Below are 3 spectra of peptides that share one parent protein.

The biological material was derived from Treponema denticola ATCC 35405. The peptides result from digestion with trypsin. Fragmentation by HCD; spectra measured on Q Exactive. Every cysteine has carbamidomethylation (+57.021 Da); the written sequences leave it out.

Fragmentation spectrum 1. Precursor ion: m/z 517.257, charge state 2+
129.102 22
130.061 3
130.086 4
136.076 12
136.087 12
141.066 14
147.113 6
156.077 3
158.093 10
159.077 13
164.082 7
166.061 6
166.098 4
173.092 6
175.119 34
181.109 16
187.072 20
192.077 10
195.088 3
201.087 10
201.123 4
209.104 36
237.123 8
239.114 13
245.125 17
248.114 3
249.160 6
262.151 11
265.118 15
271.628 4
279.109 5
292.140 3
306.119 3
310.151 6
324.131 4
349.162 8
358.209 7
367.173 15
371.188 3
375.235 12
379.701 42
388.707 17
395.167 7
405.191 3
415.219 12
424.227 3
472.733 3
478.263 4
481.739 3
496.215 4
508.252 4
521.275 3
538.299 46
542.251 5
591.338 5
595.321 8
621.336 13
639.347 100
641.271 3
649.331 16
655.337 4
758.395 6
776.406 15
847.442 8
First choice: ADAHTYISR
Reliability: near certain
Next best: none found
Ion assignments: [(136.076, "immonium Y"), (158.093, "y1-NH3+"), (159.077, "a2+"), (175.119, "y1+"), (181.109, "internal AH-CO"), (187.072, "b2+"), (201.123, "internal IS"), (209.104, "internal AH"), (237.123, "internal TY-CO"), (239.114, "internal HT"), (245.125, "y2-NH3+"), (262.151, "y2+"), (265.118, "internal TY"), (292.140, "internal AHT-H2O"), (310.151, "internal AHT"), (324.131, "internal DAH"), (358.209, "y3-NH3+"), (367.173, "a4+"), (375.235, "y3+"), (379.701, "y6-H2O++"), (388.707, "y6++"), (395.167, "b4+"), (415.219, "y7-H2O++"), (424.227, "y7++"), (472.733, "y8-H2O++"), (481.739, "y8++"), (496.215, "b5+"), (508.252, "precursor-H2O++"), (521.275, "y4-NH3+"), (538.299, "y4+"), (621.336, "y5-H2O+"), (639.347, "y5+"), (641.271, "b6-H2O+"), (758.395, "y6-H2O+"), (776.406, "y6+"), (847.442, "y7+")]

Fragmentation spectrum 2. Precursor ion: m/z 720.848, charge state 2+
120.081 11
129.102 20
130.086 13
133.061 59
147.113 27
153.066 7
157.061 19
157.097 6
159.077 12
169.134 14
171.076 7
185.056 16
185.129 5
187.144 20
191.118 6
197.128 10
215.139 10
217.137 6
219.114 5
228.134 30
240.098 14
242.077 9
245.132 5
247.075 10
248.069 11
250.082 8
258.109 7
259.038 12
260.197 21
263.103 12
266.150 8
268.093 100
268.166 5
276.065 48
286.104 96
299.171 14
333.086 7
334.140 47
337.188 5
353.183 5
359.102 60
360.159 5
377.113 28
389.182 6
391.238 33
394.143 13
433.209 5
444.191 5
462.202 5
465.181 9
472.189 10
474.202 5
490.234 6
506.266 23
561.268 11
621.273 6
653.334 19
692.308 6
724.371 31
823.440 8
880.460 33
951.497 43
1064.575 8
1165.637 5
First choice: DCTIAGVAFDMLK
Reliability: near certain
Next best: none found
Ion assignments: [(120.081, "immonium F"), (129.102, "y1-H2O+"), (130.086, "y1-NH3+"), (147.113, "y1+"), (228.134, "internal AGV"), (248.069, "a2+"), (260.197, "y2+"), (276.065, "b2+"), (299.171, "internal AGVA"), (334.140, "internal AFD"), (359.102, "b3-H2O+"), (360.159, "internal DML"), (377.113, "b3+"), (391.238, "y3+"), (394.143, "internal FDM"), (433.209, "internal VAFD"), (465.181, "internal AFDM"), (472.189, "b4-H2O+"), (506.266, "y4+"), (653.334, "y5+"), (724.371, "y6+"), (823.440, "y7+"), (880.460, "y8+"), (951.497, "y9+"), (1064.575, "y10+"), (1165.637, "y11+")]

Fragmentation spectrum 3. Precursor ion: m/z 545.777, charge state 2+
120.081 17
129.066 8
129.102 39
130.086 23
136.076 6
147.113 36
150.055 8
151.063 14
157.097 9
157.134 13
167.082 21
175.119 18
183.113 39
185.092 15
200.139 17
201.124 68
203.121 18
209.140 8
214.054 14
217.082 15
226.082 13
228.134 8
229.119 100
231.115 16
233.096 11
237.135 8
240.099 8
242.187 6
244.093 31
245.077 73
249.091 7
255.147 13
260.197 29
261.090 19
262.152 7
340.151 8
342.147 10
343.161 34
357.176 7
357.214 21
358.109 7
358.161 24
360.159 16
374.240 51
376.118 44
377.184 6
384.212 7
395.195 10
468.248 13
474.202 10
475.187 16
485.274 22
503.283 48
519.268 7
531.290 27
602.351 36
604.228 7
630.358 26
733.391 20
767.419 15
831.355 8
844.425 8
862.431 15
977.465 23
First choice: IDEMVENLK
Reliability: near certain
Next best: none found
Ion assignments: [(129.102, "y1-H2O+"), (130.086, "y1-NH3+"), (147.113, "y1+"), (200.139, "internal NL-CO"), (201.124, "a2+"), (203.121, "internal MV-CO"), (217.082, "internal DE-CO"), (226.082, "internal EN-H2O"), (228.134, "internal NL"), (229.119, "b2+"), (231.115, "internal MV"), (233.096, "internal EM-CO"), (242.187, "y2-H2O+"), (244.093, "internal EN"), (245.077, "internal DE"), (260.197, "y2+"), (261.090, "internal EM"), (340.151, "b3-H2O+"), (342.147, "internal EMV-H2O"), (343.161, "internal VEN"), (357.176, "internal ENL"), (357.214, "y3-NH3+"), (358.109, "internal DEM-H2O"), (358.161, "b3+"), (360.159, "internal EMV"), (374.240, "y3+"), (376.118, "internal DEM"), (474.202, "internal MVEN"), (475.187, "internal DEMV"), (485.274, "y4-H2O+"), (503.283, "y4+"), (602.351, "y5+"), (733.391, "y6+"), (831.355, "b7+"), (844.425, "y7-H2O+"), (862.431, "y7+"), (977.465, "y8+")]

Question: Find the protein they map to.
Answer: TldD/PmbA family protein (TDE_1293, Q73N62).

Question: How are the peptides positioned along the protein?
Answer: ADAHTYISR (158-166), IDEMVENLK (208-216), DCTIAGVAFDMLK (406-418).

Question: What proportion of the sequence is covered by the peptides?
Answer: Sequence coverage: 31/460 residues, 7%.